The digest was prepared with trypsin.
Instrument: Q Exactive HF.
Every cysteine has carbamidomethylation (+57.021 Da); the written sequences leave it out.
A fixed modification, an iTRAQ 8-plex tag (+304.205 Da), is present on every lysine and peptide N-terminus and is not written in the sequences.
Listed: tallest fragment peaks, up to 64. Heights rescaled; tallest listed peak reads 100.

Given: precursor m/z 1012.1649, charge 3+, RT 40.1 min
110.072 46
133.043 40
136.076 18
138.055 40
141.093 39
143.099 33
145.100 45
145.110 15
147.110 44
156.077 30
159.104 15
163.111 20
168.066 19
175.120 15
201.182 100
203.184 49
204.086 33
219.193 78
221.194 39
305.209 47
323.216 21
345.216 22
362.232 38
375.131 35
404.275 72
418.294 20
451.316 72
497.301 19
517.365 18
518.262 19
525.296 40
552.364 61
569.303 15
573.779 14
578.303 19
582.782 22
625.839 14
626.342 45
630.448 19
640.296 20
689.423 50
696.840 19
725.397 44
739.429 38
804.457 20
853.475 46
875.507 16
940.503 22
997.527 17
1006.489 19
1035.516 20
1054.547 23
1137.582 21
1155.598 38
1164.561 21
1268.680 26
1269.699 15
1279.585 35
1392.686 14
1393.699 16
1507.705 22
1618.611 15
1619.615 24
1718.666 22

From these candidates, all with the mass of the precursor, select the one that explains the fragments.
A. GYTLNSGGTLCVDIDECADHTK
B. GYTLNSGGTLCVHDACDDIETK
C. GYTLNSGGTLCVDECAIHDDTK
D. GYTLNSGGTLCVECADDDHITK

Answer: A

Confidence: 0.99
Fragment matches: 451.316 y1 | 552.364 y2 | 689.423 y3 | 345.216 y3^2+ | 804.457 y4 | 1035.516 y6 | 518.262 y6^2+ | 1164.561 y7 | 582.782 y7^2+ | 1279.585 y8 | 640.296 y8^2+ | 1392.686 y9 | 696.840 y9^2+ | 1507.705 y10 | 362.232 b1 | 525.296 b2 | 626.342 b3 | 739.429 b4 | 853.475 b5 | 940.503 b6 | 997.527 b7 | 1054.547 b8 | 1155.598 b9 | 1268.680 b10 | 573.779 y7-H2O^2+ | 1137.582 b9-H2O | 497.301 a2 | 1006.489 precursor-NH3^3+ | 375.131 CVD internal | 110.072 imm. H | 133.043 imm. C(cam) | 136.076 imm. Y | 1393.699 y9 iso1